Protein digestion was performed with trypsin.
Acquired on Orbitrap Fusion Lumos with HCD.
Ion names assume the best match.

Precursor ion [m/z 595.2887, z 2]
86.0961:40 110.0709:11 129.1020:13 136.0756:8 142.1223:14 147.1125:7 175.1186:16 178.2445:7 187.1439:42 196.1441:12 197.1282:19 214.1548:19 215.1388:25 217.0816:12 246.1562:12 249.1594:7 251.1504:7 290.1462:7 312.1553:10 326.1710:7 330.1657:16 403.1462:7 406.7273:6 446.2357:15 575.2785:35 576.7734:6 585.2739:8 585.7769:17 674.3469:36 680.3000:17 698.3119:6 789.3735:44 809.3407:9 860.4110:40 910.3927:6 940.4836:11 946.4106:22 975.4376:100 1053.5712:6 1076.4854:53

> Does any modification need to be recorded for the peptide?
No modification to report.

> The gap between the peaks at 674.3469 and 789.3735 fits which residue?
The gap is 115.0266, which matches aspartate (D), residue mass 115.0269.

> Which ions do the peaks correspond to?
L/I immonium at 86.0961, y1 at 175.1186, a2 at 187.1439, b2-H2O at 197.1282, b2 at 215.1388, internal-TD at 217.0816, y2 at 246.1562, b3-H2O at 312.1553, b3 at 330.1657, internal-TDAD at 403.1462, y4 at 446.2357, y5 at 575.2785, y6 at 674.3469, y7 at 789.3735, y8 at 860.4110, y9 at 975.4376, y10 at 1076.4854

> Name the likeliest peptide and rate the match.
#1 ITDADVEAEAR - 0.99